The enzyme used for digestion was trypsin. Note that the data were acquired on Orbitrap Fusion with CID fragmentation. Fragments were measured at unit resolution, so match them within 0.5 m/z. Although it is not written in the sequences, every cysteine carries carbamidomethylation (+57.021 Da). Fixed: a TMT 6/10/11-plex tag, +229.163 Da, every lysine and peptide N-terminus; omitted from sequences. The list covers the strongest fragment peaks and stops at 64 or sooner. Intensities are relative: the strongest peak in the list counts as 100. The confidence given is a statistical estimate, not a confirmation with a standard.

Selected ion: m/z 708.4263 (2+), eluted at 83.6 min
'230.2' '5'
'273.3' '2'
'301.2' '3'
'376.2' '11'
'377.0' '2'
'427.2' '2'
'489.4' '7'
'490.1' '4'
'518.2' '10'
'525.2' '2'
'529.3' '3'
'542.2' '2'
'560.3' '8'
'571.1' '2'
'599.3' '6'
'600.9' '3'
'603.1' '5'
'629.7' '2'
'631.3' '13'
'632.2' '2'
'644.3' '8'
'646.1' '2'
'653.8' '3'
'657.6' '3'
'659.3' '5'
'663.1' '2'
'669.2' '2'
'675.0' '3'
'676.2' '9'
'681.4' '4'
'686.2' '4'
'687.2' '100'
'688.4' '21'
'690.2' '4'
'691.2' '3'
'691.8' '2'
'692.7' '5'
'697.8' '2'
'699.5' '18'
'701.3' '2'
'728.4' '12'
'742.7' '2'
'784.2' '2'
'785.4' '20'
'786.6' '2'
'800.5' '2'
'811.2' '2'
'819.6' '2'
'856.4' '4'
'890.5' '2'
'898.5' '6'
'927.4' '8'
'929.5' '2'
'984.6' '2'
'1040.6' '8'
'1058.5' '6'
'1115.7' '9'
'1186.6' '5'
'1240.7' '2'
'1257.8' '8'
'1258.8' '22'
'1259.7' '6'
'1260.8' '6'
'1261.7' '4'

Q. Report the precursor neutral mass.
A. 1414.838 Da, i.e. (m/z − 1.00728) × 2.

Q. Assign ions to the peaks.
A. 376.2 = y1 +K, 489.4 = y2 +L, 560.3 = y3 +A, 728.4 = y5 +PA, 785.4 = y6 +G, 898.5 = y7 +L, 1058.5 = y8 +C, 1115.7 = y9 +G, 301.2 = b1 +A, 518.2 = b3 +GC, 856.4 = b7, 927.4 = b8 +A, 1040.6 = b9 +L, 631.3 = b4 or y4, 699.5 = parent-H2O++, 377.0 = y1 M+1, 786.6 = y6 M+1

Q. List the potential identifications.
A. AGCLGPAALK (99%)